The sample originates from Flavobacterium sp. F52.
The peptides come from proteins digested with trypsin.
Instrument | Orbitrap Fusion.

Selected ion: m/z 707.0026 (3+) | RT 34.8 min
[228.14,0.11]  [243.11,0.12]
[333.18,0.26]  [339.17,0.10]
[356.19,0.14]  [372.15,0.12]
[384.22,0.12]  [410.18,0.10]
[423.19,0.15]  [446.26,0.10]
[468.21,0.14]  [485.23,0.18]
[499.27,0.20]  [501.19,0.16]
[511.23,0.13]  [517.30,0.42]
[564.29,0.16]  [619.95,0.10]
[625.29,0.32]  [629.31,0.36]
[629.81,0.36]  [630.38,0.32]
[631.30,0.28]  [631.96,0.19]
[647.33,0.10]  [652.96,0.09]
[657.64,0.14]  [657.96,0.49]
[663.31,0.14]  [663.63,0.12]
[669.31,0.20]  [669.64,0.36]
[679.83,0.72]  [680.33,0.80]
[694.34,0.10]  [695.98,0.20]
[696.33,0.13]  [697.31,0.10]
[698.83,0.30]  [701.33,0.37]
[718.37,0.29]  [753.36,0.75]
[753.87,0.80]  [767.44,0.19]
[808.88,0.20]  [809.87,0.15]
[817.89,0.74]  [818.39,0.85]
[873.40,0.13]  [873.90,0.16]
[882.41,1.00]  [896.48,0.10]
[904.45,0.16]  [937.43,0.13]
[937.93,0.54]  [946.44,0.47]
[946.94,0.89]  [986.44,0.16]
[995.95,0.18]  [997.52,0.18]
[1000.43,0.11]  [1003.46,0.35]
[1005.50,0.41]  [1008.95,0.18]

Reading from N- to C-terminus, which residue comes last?
Residue: lysine (K).

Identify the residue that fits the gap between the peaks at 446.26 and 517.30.
The spacing of 71.04 matches alanine (A), whose residue mass is 71.04.

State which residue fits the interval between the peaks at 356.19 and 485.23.
It works out to 129.04, which fits glutamate (E) (residue mass 129.04).

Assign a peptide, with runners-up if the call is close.
INQEEFTMETEHIALEGK
Match probability: 0.99

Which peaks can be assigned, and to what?
333.18 = y3 | 339.17 = b3-NH3 | 356.19 = b3 | 372.15 = NQE internal | 384.22 = y7²⁺ | 446.26 = y4 | 468.21 = b4-NH3 | 485.23 = b4 | 499.27 = y9²⁺ | 501.19 = NQEE internal | 517.30 = y5 | 629.31 = y11²⁺ | 629.81 = y11²⁺+i | 630.38 = y6 | 631.30 = y16³⁺ | 669.31 = y17³⁺ | 669.64 = y17³⁺+i | 679.83 = y12²⁺ | 680.33 = y12²⁺+i | 701.33 = precursor-NH3³⁺ | 753.36 = y13²⁺ | 753.87 = y13²⁺+i | 767.44 = y7 | 808.88 = y14-H2O²⁺ | 817.89 = y14²⁺ | 818.39 = y14²⁺+i | 873.40 = y15-H2O²⁺ | 873.90 = y15-NH3²⁺ | 882.41 = y15²⁺ | 896.48 = y8 | 937.43 = y16-H2O²⁺ | 937.93 = y16-NH3²⁺ | 946.44 = y16²⁺ | 946.94 = y16²⁺+i | 997.52 = y9 | 1003.46 = y17²⁺